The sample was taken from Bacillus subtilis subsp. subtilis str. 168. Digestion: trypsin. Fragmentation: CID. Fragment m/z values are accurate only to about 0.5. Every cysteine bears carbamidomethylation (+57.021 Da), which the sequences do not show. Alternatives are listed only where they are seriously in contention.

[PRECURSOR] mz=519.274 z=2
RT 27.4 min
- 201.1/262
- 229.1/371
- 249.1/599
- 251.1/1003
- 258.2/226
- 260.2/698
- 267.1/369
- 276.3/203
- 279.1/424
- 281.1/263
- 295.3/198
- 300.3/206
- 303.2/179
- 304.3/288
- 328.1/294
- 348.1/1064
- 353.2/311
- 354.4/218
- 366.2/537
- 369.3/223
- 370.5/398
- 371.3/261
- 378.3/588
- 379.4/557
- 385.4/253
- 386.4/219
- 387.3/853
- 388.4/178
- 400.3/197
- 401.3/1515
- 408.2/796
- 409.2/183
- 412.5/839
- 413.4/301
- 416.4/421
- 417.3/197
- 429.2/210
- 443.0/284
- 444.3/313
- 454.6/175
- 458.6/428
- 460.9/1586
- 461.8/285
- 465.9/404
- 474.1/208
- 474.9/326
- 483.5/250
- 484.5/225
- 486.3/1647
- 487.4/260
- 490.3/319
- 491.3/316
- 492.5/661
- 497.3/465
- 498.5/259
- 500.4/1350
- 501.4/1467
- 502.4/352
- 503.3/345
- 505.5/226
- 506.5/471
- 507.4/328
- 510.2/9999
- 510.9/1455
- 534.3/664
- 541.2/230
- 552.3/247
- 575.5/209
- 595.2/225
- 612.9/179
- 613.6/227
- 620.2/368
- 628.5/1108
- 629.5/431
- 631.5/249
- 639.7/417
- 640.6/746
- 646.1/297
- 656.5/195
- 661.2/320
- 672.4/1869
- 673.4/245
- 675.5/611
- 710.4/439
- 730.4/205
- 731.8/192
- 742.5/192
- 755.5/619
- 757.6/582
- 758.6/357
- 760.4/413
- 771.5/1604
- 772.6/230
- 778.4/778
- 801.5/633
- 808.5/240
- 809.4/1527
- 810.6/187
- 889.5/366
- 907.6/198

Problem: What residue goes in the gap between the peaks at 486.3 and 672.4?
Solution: The spacing comes out at 186.1. That corresponds to tryptophan (W), residue mass 186.1.

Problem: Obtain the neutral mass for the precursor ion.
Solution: 1036.533 Da, obtained as 2 × (m/z − 1.00728).

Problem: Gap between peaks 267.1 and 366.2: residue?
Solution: gap=99.1; residue=valine (V); residue mass=99.1

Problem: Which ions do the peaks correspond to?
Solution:
  260.2 y2 +LK
  486.3 y4 +PE
  672.4 y5 +W
  771.5 y6 +V
  267.1 b2 +EH
  366.2 b3 +V
  552.3 b4 +W
  778.4 b6 +PE
  249.1 b2-H2O
  348.1 b3-H2O
  534.3 b4-H2O
  760.4 b6-H2O
  510.2 p-H2O 2+
  487.4 y4 isotope
  673.4 y5 isotope
  772.6 y6 isotope

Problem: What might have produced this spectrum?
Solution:
1. EHVWPELK: 95%

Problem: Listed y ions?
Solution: y2, y4, y5 and y6.

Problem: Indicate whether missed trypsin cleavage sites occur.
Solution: Missed cleavages: none.

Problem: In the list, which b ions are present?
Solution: b2, b3, b4 and b6.